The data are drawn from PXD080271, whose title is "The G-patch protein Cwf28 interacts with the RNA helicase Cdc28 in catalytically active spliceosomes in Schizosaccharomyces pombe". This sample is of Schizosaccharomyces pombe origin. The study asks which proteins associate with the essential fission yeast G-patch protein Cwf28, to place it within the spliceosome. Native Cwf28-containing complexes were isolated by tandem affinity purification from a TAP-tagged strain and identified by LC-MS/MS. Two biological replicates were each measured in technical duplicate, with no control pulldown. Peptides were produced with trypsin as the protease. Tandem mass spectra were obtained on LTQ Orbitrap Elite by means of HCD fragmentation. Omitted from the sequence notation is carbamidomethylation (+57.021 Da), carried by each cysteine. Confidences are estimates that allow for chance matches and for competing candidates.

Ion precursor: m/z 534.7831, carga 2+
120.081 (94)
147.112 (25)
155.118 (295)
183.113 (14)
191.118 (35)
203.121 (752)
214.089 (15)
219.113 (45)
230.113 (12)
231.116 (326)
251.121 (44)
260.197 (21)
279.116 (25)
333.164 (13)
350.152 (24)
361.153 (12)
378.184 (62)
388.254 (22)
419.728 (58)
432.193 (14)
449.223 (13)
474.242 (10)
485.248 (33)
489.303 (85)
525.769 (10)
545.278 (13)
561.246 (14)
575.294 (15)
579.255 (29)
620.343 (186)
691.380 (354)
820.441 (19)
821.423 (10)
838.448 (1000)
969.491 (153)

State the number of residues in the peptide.
Its length is 9 residues.

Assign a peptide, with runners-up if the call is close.
VMFAMTQIK
Assignment confidence: confident
Not ruled out: none

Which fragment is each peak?
120.081 Imm-F | 147.112 y(1) | 191.118 internal-FA-CO | 203.121 a(2) | 219.113 internal-FA | 230.113 internal-TQ | 231.116 b(2) | 251.121 internal-MF-CO | 260.197 y(2) | 279.116 internal-MF | 350.152 internal-MFA | 361.153 internal-MTQ | 378.184 b(3) | 388.254 y(3) | 419.728 y(7)²⁺ | 432.193 internal-AMTQ | 449.223 b(4) | 474.242 internal-MTQI | 485.248 y(8)²⁺ | 489.303 y(4) | 620.343 y(5) | 691.380 y(6) | 820.441 y(7)-H2O | 821.423 y(7)-NH3 | 838.448 y(7) | 969.491 y(8)